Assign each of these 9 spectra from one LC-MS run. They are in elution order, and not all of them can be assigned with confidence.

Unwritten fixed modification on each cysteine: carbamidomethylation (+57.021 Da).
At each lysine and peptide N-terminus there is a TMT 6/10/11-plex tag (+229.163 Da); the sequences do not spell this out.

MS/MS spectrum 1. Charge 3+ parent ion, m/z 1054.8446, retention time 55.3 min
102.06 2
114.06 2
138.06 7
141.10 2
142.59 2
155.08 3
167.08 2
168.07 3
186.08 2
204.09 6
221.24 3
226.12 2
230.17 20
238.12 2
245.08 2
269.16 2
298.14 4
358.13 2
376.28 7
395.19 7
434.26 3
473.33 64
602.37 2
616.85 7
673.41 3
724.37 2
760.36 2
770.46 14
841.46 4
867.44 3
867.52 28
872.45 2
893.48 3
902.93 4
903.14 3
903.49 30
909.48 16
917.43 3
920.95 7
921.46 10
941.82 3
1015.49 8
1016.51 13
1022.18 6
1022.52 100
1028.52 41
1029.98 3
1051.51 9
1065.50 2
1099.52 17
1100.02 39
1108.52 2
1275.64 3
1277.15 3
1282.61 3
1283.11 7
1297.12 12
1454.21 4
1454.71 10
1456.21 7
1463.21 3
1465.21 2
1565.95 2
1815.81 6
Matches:
1. LAQDFM(ox)AQCMRDSS(ph)PATRPAPEK via the M+1 peak (very weak, 25%)
2. LAQDFM(ox)AQCMRDS(ph)SPATRPAPEK via the M+1 peak (very weak, 15%)
3. LAQDFM(ox)AQCMRDSSPAT(ph)RPAPEK via the M+1 peak (very weak, 10%)
Localization is not certain.
Assigned peaks under the best match: 1022.52: b7+; 230.17: cleaved tag; 770.46: y5+; 395.19: int. PAPE; 376.28: y1+; 298.14: int. APE; 673.41: y4+; 102.06: immonium E; 602.37: y3+

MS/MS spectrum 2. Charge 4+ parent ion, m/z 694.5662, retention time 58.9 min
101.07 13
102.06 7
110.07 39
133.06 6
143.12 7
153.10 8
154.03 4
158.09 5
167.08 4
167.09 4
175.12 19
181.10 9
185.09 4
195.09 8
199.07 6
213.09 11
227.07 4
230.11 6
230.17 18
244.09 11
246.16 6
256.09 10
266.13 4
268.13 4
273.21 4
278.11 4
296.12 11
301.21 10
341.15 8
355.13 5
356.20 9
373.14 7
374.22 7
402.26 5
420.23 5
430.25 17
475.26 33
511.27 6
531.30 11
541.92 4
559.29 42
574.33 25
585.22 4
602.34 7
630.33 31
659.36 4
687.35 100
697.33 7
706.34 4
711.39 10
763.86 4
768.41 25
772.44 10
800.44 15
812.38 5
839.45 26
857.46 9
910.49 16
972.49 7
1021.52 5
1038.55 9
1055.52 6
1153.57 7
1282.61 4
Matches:
1. AEEAGIGDT(ph)PN(deam)QEDQAAGHVTQAR (very weak, 30%)
2. AEEAGIGDT(ph)PNQEDQAAGHVTQAR via the M+1 peak (very weak, 30%)
3. AEEAGIGDT(ph)PNQ(deam)EDQAAGHVTQAR (very weak, 25%)
Either deamidation, or the instrument picked a heavier isotope.
Assigned peaks under the best match: 687.35: b5+; 559.29: b3+; 110.07: immonium H; 475.26: y4+; 630.33: b4+; 839.45: y8+; 574.33: y5+; 768.41: y7+; 175.12: y1+; 230.17: cleaved tag; 430.25: b2+; 910.49: y9+; 800.44: b6+; 101.07: immonium Q; 244.09: int. N(deam)Q; 531.30: a3+; 213.09: int. PN(deam); 711.39: y6+; 301.21: b1+; 772.44: a6+; 1038.55: y10+; 857.46: b7+; 356.20: y6++; 195.09: int. GH; 341.15: int. PN(deam)Q; 697.33: y13-NH3++; 374.22: y3+; 602.34: a4+; 972.49: b8+; 1153.57: y11+; 373.14: int. N(deam)QE; 102.06: immonium E; 1055.52: b9-H3PO4+; 511.27: y10-NH3++; 230.11: int. TQ; 246.16: y2+; 1021.52: y10-NH3+; 420.23: y8++; 355.13: int. N(deam)QE-H2O; 402.26: a2+; 158.09: y1-NH3+; 659.36: a5+; 1282.61: y12+; 266.13: int. AGH; 585.22: int. PN(deam)QED; 167.09: int. GH-CO; 185.09: int. PN(deam)-CO; 273.21: a1+

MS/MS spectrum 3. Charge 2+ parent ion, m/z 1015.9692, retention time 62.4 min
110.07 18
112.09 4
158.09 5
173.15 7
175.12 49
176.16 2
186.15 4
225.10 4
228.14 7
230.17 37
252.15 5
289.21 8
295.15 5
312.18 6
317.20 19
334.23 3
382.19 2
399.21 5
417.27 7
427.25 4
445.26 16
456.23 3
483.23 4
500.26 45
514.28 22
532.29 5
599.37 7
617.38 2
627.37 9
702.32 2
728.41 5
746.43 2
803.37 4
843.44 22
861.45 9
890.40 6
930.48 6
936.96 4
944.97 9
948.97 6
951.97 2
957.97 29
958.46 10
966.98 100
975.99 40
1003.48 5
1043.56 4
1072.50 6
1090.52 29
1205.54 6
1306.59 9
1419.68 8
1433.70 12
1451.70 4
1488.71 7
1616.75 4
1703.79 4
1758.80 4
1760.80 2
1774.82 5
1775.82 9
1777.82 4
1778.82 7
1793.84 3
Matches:
1. SQSLTN(deam)S(ph)LSTSDTSHR (strong, 90%)
Modified residues: deamidation on N6 and phosphorylation on S7
Bond coverage: 13 of 15
Protein: Synapsin-3 (Syn3, Q8JZP2)
Assigned peaks: 966.98: parent-H3PO4++; 175.12: y1+; 500.26: y4+; 230.17: cleaved tag; 843.44: b6-H2O+; 514.28: b3-H2O+; 317.20: b1+; 110.07: immonium H; 445.26: b2+; 1433.70: b12-H3PO4+; 627.37: b4-H2O+; 861.45: b6+; 289.21: a1+; 1488.71: y14-H3PO4+; 417.27: a2+; 930.48: b7-H3PO4+; 1072.50: y10-H3PO4+; 312.18: y2+; 890.40: y8+; 158.09: y1-NH3+; 295.15: y2-NH3+; 532.29: b3+; 1003.48: y9+; 399.21: y3+; 728.41: b5-H2O+; 1043.56: b8-H3PO4+; 483.23: y4-NH3+; 427.25: b2-H2O+; 1616.75: y15-H3PO4+; 112.09: immonium R-NH3; 225.10: int. SH; 803.37: y7+; 746.43: b5+; 382.19: y3-NH3+; 702.32: y6+

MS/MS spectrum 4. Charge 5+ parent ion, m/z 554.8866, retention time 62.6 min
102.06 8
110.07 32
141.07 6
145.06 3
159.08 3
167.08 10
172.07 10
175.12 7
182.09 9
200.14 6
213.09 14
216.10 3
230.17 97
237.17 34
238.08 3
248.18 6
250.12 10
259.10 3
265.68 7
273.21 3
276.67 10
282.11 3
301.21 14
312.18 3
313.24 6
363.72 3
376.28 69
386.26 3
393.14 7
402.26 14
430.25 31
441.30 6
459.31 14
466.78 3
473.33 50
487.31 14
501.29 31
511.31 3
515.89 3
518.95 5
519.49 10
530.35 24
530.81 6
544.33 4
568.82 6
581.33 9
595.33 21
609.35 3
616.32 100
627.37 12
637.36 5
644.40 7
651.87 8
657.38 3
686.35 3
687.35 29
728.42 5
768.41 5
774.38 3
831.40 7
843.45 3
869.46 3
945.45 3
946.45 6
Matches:
1. AEADASGNLTKES(ph)PDTNGPK via the M+1 peak (strong, 90%)
2. AEADASGNLT(ph)KESPDTNGPK via the M+1 peak (very weak, 10%)
Localization is not certain.
Modified residues: phosphorylation on S13
Bond coverage: 12 of 19
Protein: A-kinase anchor protein 12 (Akap12, Q9WTQ5)
Assigned peaks under the best match: 616.32: b4+; 230.17: cleaved tag; 376.28: y1+; 473.33: y2+; 237.17: y2++; 430.25: b2+; 501.29: b3+; 687.35: b5+; 530.35: y3+; 301.21: b1+; 459.31: int. TK; 487.31: int. KE; 402.26: a2+; 213.09: int. PD; 627.37: y4-NH3+; 172.07: int. GN; 102.06: immonium E; 831.40: b7+; 265.68: y3++; 644.40: y4+; 441.30: int. TK-H2O; 141.07: int. AS-H2O; 946.45: b8+ iso1; 728.42: y5-NH3+; 273.21: a1+; 259.10: int. SGN; 843.45: y6-NH3+; 145.06: int. SG; 159.08: int. AS; 945.45: b8+; 774.38: b6+; 216.10: int. TN

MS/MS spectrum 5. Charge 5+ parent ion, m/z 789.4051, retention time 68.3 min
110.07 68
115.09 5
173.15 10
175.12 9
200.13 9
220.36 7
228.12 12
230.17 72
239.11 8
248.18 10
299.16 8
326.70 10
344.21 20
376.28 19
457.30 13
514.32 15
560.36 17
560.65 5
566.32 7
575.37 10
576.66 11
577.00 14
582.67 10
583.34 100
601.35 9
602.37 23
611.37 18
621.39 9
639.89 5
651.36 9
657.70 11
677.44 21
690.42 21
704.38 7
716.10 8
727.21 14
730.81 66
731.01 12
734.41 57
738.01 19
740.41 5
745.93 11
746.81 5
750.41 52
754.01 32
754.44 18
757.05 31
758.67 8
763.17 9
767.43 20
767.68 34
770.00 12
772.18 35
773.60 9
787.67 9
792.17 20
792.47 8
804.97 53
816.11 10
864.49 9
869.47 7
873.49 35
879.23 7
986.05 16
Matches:
1. NLGS(ph)PPKS(ph)PTHAS(ph)PQHTQTEKDSTLK (weak, 50%)
2. NLGSPPKS(ph)PT(ph)HAS(ph)PQHTQTEKDSTLK (very weak, 35%)
3. NLGS(ph)PPKSPT(ph)HAS(ph)PQHTQTEKDSTLK (very weak, 10%)
Localization is not certain.
Protein: Bridge-like lipid transfer protein family member 3B (Bltp3b, A2RSJ4)
Assigned peaks under the best match: 583.34: b4-H3PO4+; 230.17: cleaved tag; 110.07: immonium H; 804.97: y10++; 750.41: b10-H3PO4++; 873.49: y11++; 677.44: y4+; 690.42: y8++; 344.21: b1+; 376.28: y1+; 754.44: y9++; 986.05: y13++; 514.32: b3+; 457.30: b2+; 657.70: y13+++; 745.93: y9-NH3++; 575.37: y6++; 582.67: y11+++; 864.49: y11-H2O++; 651.36: b8-H3PO4++; 239.11: int. TH; 792.47: y5+; 639.89: y7++

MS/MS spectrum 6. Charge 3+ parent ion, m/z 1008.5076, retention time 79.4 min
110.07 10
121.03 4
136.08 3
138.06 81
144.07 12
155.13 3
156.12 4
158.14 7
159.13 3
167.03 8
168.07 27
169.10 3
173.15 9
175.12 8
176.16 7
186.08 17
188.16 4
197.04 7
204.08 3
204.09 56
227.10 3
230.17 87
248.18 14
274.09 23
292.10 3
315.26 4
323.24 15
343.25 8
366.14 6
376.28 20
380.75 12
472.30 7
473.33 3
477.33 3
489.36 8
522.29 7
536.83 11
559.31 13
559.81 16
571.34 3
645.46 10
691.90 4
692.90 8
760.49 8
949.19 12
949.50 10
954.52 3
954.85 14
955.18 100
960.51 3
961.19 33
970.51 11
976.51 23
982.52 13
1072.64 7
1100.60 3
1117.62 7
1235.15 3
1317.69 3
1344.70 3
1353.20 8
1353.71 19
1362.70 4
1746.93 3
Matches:
1. LEKQN(deam)S(ph)LEYM(ox)DQNDDRLK (moderate, 75%)
2. LEKQ(deam)NS(ph)LEYM(ox)DQNDDRLK (very weak, 15%)
Protein: Hepatic and glial cell adhesion molecule (Hepacam, Q640R3)
Assigned peaks under the best match: 230.17: cleaved tag; 376.28: y1+; 559.81: y7++ iso1; 323.24: y3++; 559.31: y7++; 380.75: y4++; 536.83: b5++; 645.46: y3+; 343.25: b1+; 760.49: y4+; 489.36: y2+; 472.30: b2+; 1117.62: y7+; 1072.64: b5+; 315.26: a1+; 571.34: b6-H3PO4++; 136.08: immonium Y; 1100.60: y7-NH3+

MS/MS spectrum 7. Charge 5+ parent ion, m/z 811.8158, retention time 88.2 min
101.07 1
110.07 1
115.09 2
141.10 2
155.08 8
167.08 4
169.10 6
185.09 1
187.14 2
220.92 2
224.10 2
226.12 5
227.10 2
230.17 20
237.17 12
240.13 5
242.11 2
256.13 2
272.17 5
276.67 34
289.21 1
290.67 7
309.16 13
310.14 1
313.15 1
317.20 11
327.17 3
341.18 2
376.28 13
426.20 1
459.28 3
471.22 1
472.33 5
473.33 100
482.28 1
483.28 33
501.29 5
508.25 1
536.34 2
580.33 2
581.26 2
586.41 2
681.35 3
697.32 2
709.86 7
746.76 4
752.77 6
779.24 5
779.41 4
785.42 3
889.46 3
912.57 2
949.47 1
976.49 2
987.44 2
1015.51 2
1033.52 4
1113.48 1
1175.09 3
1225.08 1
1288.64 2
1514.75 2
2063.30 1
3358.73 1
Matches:
1. SPS(ph)PPPDGSPAATPEIRVNHEPEPASGASPGATIPK via the M+1 peak (weak, 50%)
2. SPS(ph)PPPDGSPAATPEIRVN(deam)HEPEPASGASPGATIPK (weak, 40%)
Either deamidation, or the instrument picked a heavier isotope.
Protein: Myc box-dependent-interacting protein 1 (Bin1, O08539)
Assigned peaks under the best match: 473.33: y2+; 483.28: b3-H3PO4+; 230.17: cleaved tag; 376.28: y1+; 237.17: y2++; 317.20: b1+; 155.08: int. PG; 169.10: int. PA; 226.12: int. PGA; 240.13: int. PAA; 167.08: int. SP-H2O; 1033.52: b18++; 327.17: int. SPAA; 889.46: b7-H3PO4+; 227.10: int. PE; 586.41: y3+; 141.10: int. PA-CO; 581.26: b3+; 987.44: b7+; 242.11: int. GSP; 341.18: int. PAAT; 580.33: b4-H3PO4+; 224.10: int. GSP-H2O; 912.57: y7+; 256.13: int. SPA; 3358.73: y32-H2O+; 289.21: a1+; 1113.48: b9-H2O+; 471.22: int. PASGAS; 310.14: int. PPD; 313.15: int. GSPA; 185.09: int. SP; 110.07: immonium H

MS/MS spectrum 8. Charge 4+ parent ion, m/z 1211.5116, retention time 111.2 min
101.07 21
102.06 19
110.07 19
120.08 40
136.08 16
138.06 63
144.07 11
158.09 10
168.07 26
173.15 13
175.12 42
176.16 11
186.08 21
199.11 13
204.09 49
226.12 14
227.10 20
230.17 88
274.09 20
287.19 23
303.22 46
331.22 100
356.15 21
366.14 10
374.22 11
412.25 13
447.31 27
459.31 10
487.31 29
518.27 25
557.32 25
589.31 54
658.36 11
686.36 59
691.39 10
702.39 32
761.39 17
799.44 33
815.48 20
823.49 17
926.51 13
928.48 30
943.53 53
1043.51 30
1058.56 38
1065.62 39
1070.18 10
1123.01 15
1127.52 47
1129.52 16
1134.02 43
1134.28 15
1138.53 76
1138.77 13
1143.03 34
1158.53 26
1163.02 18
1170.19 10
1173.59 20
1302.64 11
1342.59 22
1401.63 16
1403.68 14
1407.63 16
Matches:
1. TPEELEDDS(ph)DFEQEDYDVRS(ph)RTS(ph)VQTEDDQLIAGQSAR (very weak, 15%)
2. TPEELEDDS(ph)DFEQEDYDVRSRT(ph)S(ph)VQTEDDQLIAGQSAR (very weak, 10%)
3. TPEELEDDS(ph)DFEQEDYDVRS(ph)RT(ph)SVQTEDDQLIAGQSAR (very weak, 10%)
4. TPEELEDDS(ph)DFEQEDY(ph)DVRSRTS(ph)VQTEDDQLIAGQSAR (very weak, 10%)
Localization is not certain.
Assigned peaks under the best match: 331.22: b1+; 230.17: cleaved tag; 686.36: b4+; 589.31: y6+; 943.53: y9+; 303.22: a1+; 175.12: y1+; 120.08: immonium F; 1058.56: y10+; 799.44: b5+; 702.39: y7+; 1043.51: b7+; 928.48: b6+; 1158.53: b8+; 518.27: y5+; 557.32: b3+; 1342.59: b10-H3PO4+; 356.15: int. PEE; 101.07: immonium Q; 1173.59: y11+; 815.48: y8+; 227.10: int. PE; 102.06: immonium E; 136.08: immonium Y; 1403.68: y13+; 926.51: y9-NH3+; 199.11: int. PE-CO; 1302.64: y12+; 658.36: a4+; 158.09: y1-NH3+

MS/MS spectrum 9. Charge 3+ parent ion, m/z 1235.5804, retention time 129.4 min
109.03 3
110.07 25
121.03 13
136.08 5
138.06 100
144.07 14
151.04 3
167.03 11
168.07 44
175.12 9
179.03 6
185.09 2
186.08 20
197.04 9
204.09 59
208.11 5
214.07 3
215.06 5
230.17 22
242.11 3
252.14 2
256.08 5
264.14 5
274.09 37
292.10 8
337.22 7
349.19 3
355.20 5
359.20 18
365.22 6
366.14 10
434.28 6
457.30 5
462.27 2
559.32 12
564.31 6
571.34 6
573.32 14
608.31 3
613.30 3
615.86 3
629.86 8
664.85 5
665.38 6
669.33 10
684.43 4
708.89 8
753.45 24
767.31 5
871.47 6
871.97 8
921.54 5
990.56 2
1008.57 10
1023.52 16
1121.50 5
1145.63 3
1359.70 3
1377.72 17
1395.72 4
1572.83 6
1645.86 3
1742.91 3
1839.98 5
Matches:
1. LNNLS(ph)PASHLASSS(ph)PPPGLPSGLPSGLPSGS(ph)PSR (weak, 60%)
2. LNNLS(ph)PASHLASS(ph)SPPPGLPSGLPSGLPSGS(ph)PSR (very weak, 15%)
3. LNNLS(ph)PASHLASSS(ph)PPPGLPSGLPSGLPS(ph)GSPSR (very weak, 10%)
Localization is not certain.
Protein: SRC kinase signaling inhibitor 1 (Srcin1, Q9QWI6)
Assigned peaks under the best match: 110.07: immonium H; 753.45: b5-H3PO4+; 230.17: cleaved tag; 359.20: y3+; 1377.72: y15-H3PO4+; 1023.52: y11-H3PO4+; 573.32: b9-H3PO4++; 559.32: int. PPPGLP; 1008.57: b8-H3PO4+; 669.33: y7-H3PO4+; 175.12: y1+; 629.86: b10-H3PO4++; 871.97: y19-H3PO4++ iso1; 708.89: b12-H3PO4++; 665.38: b11-H3PO4++; 571.34: b3+; 365.22: int. PPGL; 871.47: y19-H3PO4++; 1121.50: y11+; 767.31: y7+; 457.30: b2+; 355.20: int. GLPS; 921.54: b7-H3PO4+; 684.43: b4+; 349.19: int. PPPG; 1145.63: b9-H3PO4+; 242.11: int. PSG; 613.30: b9-H2O++; 252.14: int. PPG; 462.27: int. PPPGL

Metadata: Sample from Mus musculus. The sample: method: TMT labelled, phosphopeptide enrichment, LC-MS/MS. The peptides result from digestion with trypsin. MS2 fragmentation method: HCD.